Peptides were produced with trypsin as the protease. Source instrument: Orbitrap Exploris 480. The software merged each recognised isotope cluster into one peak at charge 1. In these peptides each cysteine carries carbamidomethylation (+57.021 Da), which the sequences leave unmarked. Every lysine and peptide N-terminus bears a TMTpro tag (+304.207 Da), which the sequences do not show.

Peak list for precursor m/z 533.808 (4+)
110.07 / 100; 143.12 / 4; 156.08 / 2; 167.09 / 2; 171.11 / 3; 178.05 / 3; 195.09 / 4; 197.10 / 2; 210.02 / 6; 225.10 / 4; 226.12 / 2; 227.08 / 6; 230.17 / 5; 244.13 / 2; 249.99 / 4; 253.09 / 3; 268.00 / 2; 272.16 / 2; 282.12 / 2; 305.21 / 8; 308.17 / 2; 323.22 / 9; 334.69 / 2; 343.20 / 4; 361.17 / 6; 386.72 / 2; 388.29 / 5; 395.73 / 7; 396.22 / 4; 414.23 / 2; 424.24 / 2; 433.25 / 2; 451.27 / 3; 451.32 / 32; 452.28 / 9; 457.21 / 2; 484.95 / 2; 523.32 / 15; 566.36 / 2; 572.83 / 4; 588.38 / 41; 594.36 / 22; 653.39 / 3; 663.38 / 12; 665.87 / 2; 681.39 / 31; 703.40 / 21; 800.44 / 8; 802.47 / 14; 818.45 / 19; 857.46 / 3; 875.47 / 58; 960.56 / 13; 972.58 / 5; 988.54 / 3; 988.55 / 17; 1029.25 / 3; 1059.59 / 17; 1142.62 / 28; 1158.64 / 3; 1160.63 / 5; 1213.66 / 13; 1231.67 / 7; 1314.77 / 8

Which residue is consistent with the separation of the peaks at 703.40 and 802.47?
The gap is 99.07, which matches valine (V), residue mass 99.07.

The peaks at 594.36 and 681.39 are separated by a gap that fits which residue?
Peak-to-peak difference 87.03; matches serine (S), residue mass 87.03.

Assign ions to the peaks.
451.32 -> y1 +K | 588.38 -> y2 +H | 703.40 -> y3 +D | 802.47 -> y4 +V | 451.27 -> y5++ +V | 972.58 -> y6 +A | 572.83 -> y8++ +AT | 1314.77 -> y10 +GI | 452.28 -> b1 +F | 523.32 -> b2 +A | 594.36 -> b3 +A | 681.39 -> b4 +S | 818.45 -> b5 +H | 875.47 -> b6 +G | 988.55 -> b7 +I | 1059.59 -> b8 +A | 1160.63 -> b9 +T | 1231.67 -> b10 +A | 665.87 -> b11++ +V | 343.20 -> y3-H2O++ | 663.38 -> b4-H2O | 800.44 -> b5-H2O | 857.46 -> b6-H2O | 1142.62 -> b9-H2O | 1213.66 -> b10-H2O | 566.36 -> a3 | 653.39 -> a4 | 960.56 -> a7 | 143.12 -> internal GI-CO | 167.09 -> internal HG-CO | 171.11 -> internal GI | 195.09 -> internal HG | 197.10 -> internal SH-CO | 225.10 -> internal SH | 226.12 -> internal ATA-H2O | 244.13 -> internal ATA | 253.09 -> internal DH | 272.16 -> internal TAV | 282.12 -> internal SHG | 308.17 -> internal HGI | 110.07 -> immonium H | 305.21 -> tag ion

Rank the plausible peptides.
FAASHGIATAVVDHK
Chance of being right: 0.99

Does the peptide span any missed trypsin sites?
No.

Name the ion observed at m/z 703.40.
It is y3 at m/z 703.40: the last 3 residues (DHK), charge 1+.